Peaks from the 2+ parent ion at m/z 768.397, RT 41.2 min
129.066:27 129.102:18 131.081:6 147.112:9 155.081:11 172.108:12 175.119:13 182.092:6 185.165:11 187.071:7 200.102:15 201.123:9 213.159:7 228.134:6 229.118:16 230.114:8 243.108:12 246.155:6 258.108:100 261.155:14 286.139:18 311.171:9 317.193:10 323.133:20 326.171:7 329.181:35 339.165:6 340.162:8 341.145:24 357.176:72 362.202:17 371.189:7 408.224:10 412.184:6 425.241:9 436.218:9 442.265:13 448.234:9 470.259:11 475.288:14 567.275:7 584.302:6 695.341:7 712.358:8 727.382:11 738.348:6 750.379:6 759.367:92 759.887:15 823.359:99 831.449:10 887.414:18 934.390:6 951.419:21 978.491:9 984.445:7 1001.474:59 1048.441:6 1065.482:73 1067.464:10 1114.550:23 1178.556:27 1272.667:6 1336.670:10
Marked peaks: 147.112 = y1 +K, 261.155 = y2 +N, 362.202 = y3 +T, 475.288 = y4 +L, 831.449 = y7 +DLQ, 978.491 = y8 +M[Oxidation], 1336.670 = y12, 200.102 = b2 +QA, 129.102 = y1-H2O, 1272.667 = y12-CH4SO, 182.092 = b2-H2O, 340.162 = b4-H2O, 341.145 = b4-NH3, 172.108 = a2
Best candidate: QAGTISM[Oxidation]DLQLTNK
Match confidence: fairly confident
Elemental formula: C63H110N18O24S
Theoretical neutral mass: 1534.7661 Da
Explained intensity: 15%
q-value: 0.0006
From protein: AP complex subunit beta (AP1B1, A0AAA9T8P4)
Residues: 801-814
Species: Bos taurus
Precursor neutral mass: 1534.779 Da
Probable co-eluting peptide: AGEVINQPM[Oxidation]MMAAR (2+), giving 129.066 = b2, 175.119 = y1, 246.155 = y2, 258.108 = b3, 317.193 = y3, 357.176 = b4, 448.234 = y4, 470.259 = b5, 584.302 = b6, 712.358 = b7, 823.359 = y7, 951.419 = y8

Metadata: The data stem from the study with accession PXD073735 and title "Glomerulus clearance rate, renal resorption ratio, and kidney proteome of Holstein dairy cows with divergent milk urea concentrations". The sample was prepared from Bos taurus. Recorded for this sample: strain: German Holstein; material: kidney cortex and medulla; medium: total mixed ration, 15% crude protein. Enzymatic digestion was performed using trypsin. The instrument in this experiment was Q Exactive HF.